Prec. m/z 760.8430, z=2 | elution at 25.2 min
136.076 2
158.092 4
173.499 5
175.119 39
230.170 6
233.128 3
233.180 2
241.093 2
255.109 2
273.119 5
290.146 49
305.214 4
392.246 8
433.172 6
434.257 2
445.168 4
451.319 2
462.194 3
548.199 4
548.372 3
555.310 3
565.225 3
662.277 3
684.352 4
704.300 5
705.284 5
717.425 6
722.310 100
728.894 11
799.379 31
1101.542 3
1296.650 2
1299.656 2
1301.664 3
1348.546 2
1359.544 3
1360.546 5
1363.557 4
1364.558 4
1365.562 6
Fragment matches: 136.076 = Y immonium, 158.092 = y1-NH3+, 175.119 = y1+, 273.119 = y2-NH3+, 290.146 = y2+, 305.214 = whole tag, 392.246 = b1+, 433.172 = int. DPYG, 445.168 = y4-NH3+, 462.194 = y4+, 548.199 = int. PYGDD, 555.310 = b2+, 565.225 = y9++, 684.352 = b3+, 704.300 = y6-H2O+, 705.284 = y6-NH3+, 722.310 = y6+, 799.379 = b4+
Peptide call: (tmtpro)-SYEDPYGDDR
P(correct): 99%
Mods: a TMTpro tag on the N-terminus; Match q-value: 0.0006; Precursor neutral mass: 1519.671 Da; Stretches of unproven order: P5-Y6, G7-D8

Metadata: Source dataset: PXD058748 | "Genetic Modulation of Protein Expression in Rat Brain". Species: Rattus norvegicus. The sample: material: whole brain. The sample was digested using trypsin. Acquired on Orbitrap Fusion with HCD.